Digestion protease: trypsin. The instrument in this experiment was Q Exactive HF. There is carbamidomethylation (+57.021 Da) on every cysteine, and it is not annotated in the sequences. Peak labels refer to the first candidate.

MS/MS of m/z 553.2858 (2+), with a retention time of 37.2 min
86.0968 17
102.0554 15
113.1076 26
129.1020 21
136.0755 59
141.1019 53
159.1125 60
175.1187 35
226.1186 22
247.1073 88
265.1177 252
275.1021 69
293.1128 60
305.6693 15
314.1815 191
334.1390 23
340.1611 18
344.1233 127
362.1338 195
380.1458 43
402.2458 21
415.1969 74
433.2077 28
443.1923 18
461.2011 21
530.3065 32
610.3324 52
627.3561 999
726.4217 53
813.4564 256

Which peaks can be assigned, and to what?
175.1187 [y1 +R], 402.2458 [y3 +NI], 530.3065 [y4 +Q], 627.3561 [y5 +P], 314.1815 [y5^2], 726.4217 [y6 +V], 813.4564 [y7 +S], 293.1128 [b2 +EY], 380.1458 [b3 +S], 610.3324 [y5-NH3], 305.6693 [y5-NH3^2], 275.1021 [b2-H2O], 362.1338 [b3-H2O], 461.2011 [b4-H2O], 102.0554 [a1], 265.1177 [a2], 226.1186 [internal PQ], 340.1611 [internal PQN], 86.0968 [imm. L/I], 136.0755 [imm. Y]

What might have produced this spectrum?
1. EYSVPQNIR 99%

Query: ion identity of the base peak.
The ion at m/z 627.3561 is y5, corresponding to the last 5 residues (PQNIR), charge 1+.